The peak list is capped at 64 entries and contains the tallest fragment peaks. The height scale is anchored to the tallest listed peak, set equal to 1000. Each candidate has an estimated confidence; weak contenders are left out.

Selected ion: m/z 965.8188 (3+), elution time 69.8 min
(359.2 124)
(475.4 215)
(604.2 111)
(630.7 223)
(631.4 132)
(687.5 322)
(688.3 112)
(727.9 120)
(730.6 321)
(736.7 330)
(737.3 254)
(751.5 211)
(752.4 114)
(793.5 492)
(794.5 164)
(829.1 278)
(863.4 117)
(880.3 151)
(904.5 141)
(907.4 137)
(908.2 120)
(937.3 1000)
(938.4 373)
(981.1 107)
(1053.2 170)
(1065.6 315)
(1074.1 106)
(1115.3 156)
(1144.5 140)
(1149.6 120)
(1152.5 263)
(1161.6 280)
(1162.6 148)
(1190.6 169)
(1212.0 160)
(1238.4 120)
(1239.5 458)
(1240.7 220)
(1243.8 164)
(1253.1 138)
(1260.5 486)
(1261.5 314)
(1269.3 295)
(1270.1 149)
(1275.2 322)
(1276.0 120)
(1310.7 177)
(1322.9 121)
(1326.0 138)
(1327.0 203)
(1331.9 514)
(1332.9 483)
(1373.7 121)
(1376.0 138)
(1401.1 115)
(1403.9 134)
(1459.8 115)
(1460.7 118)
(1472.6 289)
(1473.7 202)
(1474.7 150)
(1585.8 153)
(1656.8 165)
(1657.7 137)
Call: NMITGTSQADAAVLVIASSQGEFEAGISK
Match confidence: almost certain
PTMs: none | Molecular formula: C123H203N33O45S | Theoretical neutral mass: 2894.4332 Da | Explained intensity: 65% | Bond coverage: 18 of 28 | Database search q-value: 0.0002 | Species: Trypanosoma cruzi | Observed mass: 2894.435 Da | Order not fixed by the main ion series: N1-M2, T4-A9, D10-A12, A25-G26, S28-K29
Ion assignments:
359.2,b3
475.4,y5
604.2,y6
687.5,b14 2+
727.9,b15-H2O 2+
736.7,b15 2+
751.5,y7
752.4,y7 M+1
793.5,b16 2+
829.1,b17 2+
863.4,y8-NH3 or b18-H2O 2+
880.3,y8
904.5,b9
937.3,y9
938.4,y9 M+1
1065.6,y10
1144.5,b12-NH3
1152.5,y11
1161.6,b12
1162.6,b12 M+1
1239.5,y12
1260.5,b13
1261.5,b13 M+1
1269.3,y26 2+
1275.2,b26 2+
1310.7,y13
1326.0,y27 2+
1331.9,b27 2+
1373.7,b14
1472.6,b15
1473.7,b15 M+1
1585.8,b16
1656.8,b17
1657.7,b17 M+1

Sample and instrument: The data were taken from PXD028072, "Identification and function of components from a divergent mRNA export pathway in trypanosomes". Source species: Trypanosoma cruzi Dm28c. The sample: strain: Dm28c; genotype: wild type. Protease: trypsin. Spectra were acquired on LTQ Orbitrap XL ETD. Expect fragment mass errors of up to 0.5 m/z.